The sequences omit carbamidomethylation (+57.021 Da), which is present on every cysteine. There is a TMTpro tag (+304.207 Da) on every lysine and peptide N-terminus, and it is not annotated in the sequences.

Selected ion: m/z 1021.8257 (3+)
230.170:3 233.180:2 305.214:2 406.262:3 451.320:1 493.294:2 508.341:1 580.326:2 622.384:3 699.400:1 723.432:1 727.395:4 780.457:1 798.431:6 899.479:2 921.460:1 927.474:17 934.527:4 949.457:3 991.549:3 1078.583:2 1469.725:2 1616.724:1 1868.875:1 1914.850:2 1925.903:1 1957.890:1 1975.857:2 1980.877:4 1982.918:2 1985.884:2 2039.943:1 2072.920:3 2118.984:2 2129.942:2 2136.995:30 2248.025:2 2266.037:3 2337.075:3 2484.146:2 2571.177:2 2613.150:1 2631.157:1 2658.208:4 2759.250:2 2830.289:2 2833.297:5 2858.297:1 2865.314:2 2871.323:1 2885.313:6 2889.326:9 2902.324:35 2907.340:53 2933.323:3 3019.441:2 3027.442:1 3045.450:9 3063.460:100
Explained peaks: -
Best match: unknown

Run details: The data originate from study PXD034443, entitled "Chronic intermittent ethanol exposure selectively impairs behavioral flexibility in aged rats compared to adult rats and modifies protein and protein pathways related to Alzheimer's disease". The biological material was derived from Rattus norvegicus. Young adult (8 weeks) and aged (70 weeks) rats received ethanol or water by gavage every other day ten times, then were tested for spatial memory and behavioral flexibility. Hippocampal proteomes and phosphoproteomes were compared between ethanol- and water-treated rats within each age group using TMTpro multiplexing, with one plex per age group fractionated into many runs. Experimental condition: material: hippocampus; time: young adult (8 weeks old at start); tmt mix: ethanol gavage and water gavage rats; fraction: 23. Peptides were generated by digestion with trypsin. These spectra were measured on Q Exactive HF.